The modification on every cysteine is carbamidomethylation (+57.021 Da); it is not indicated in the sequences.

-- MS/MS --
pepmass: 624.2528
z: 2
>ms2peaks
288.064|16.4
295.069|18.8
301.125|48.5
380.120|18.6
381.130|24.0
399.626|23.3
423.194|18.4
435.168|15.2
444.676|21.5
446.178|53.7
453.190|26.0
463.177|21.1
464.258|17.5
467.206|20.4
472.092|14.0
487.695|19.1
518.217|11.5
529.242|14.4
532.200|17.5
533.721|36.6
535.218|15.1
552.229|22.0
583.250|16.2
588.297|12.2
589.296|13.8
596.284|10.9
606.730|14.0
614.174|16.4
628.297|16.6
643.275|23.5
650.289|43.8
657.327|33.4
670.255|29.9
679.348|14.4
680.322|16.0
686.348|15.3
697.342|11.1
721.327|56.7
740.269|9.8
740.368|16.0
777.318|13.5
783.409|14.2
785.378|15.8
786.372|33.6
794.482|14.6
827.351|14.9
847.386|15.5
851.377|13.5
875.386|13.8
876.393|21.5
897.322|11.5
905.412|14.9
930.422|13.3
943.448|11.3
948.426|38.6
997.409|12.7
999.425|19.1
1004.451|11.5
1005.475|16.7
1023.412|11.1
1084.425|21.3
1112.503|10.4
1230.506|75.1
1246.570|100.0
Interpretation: YSM(ox)EAQAM(ox)ER (good)
Calculated monoisotopic mass: 1246.4958 Da | Mass error: -3.8 ppm | Cleavages seen: 4 of 9 | Source protein: Mucin-2 (Muc5b, E9Q5I3) | Position in protein: 4739-4748 | Species: Mus musculus | Measured neutral mass: 1246.491 Da
Peak annotations:
380.120 b3-H2O+
533.721 y9-H2O++
650.289 y5+
657.327 y6-CH4SO+
721.327 y6+
786.372 y7-CH4SO+
997.409 y8+
1084.425 y9+

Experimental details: Biological source: Mus musculus. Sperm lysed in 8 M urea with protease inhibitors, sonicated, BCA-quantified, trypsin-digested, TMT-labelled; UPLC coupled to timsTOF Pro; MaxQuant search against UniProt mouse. Sample details: material: sperm from caudal epididymis; time: 8 weeks old; multiplexed genotypes: Tmem232 knockout and wild type. Digestion protease: trypsin. Mass spectrometer used: timsTOF Pro. These are deconvoluted peaks, so an ion of higher charge, the precursor included, can appear at its 1+ m/z.